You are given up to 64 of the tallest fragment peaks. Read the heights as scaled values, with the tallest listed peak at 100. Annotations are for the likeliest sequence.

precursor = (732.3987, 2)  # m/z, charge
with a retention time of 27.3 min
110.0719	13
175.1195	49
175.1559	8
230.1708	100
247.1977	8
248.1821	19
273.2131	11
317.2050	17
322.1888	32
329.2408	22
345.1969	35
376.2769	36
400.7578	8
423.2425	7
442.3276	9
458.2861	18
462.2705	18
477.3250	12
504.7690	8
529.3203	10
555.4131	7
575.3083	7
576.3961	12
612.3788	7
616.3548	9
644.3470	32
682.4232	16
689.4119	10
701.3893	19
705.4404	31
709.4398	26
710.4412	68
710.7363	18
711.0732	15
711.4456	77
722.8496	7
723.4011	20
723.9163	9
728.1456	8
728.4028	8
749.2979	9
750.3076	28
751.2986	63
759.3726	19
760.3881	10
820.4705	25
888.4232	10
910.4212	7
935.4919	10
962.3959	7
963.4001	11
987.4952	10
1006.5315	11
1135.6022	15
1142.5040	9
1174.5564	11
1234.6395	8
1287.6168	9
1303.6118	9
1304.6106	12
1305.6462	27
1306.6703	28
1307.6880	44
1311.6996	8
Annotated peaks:
whole tag: 230.1708
a1: 317.2050
b1: 345.1969
y1: 376.2769
b2: 458.2861
y2: 477.3250
b3: 529.3203
y3: 576.3961
a4: 616.3548
b4: 644.3470
y4: 705.4404
parent-H2O 2+: 723.4011
b5: 759.3726
y5: 820.4705
b6: 888.4232
y6: 935.4919
b7: 987.4952
y7: 1006.5315
Candidate: [+229.1629]-DIADDEVTK[+229.1629]
Posterior probability: 99%
PTMs: a TMT 6/10/11-plex tag on the N-terminus and a TMT 6/10/11-plex tag on K9; Monoisotopic mass: 1462.7921 Da; Mass error: -6.3 ppm; Cleavages seen: 8 of 8; Source protein: Nesprin-1 (Syne1, Q6ZWR6); Position in protein: 7276-7284; Observed mass: 1462.783 Da; Stretches of unproven order: none

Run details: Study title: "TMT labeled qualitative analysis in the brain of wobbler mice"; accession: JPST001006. organism=Mus musculus. The sample: material: brain; tmt mix: wobbler and wild type; fraction: 12. The protease here was trypsin. The instrument was Q Exactive.